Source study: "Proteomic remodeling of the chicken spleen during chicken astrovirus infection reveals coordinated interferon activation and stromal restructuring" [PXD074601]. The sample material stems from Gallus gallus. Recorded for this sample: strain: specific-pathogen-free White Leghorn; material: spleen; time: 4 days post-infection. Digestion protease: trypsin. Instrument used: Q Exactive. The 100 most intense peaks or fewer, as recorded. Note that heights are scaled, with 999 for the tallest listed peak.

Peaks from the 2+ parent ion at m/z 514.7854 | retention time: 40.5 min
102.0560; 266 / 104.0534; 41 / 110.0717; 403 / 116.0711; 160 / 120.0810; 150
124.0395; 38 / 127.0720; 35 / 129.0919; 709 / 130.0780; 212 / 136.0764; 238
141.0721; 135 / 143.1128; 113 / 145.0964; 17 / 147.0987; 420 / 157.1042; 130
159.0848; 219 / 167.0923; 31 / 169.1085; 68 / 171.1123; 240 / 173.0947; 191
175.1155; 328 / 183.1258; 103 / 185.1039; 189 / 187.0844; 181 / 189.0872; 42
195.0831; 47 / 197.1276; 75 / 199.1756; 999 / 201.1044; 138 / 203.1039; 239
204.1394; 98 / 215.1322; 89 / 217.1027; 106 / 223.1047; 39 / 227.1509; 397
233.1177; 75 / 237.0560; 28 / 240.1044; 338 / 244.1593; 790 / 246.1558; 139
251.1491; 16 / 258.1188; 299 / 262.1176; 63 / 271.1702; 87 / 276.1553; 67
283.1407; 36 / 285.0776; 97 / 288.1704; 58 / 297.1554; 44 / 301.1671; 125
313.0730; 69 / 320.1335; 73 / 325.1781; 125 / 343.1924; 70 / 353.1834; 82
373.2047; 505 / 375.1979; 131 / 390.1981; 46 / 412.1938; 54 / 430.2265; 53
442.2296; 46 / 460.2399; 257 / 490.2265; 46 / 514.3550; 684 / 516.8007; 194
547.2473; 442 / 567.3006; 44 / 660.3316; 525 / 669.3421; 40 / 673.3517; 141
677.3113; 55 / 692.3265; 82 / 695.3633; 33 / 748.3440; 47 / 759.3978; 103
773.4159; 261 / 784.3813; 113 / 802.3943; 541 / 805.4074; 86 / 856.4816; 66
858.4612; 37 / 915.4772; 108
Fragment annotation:
802.3943 → y7
373.2047 → y3
102.0560 → imm(E)
460.2399 → y4
673.3517 → y6
784.3813 → y7-H2O
915.4772 → y8
276.1553 → y2
442.2296 → y4-H2O
Match: LIENVSPEK
Assignment confidence: high
Next best: none found
PTMs: none
Molecular formula: C45H77N11O16
Precursor mass error: +1.2 ppm
Share of listed intensity explained: 14%
Backbone bonds with an ion: 6 of 8
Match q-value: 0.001
Taxon: Gallus gallus
Measured neutral mass: 1027.556 Da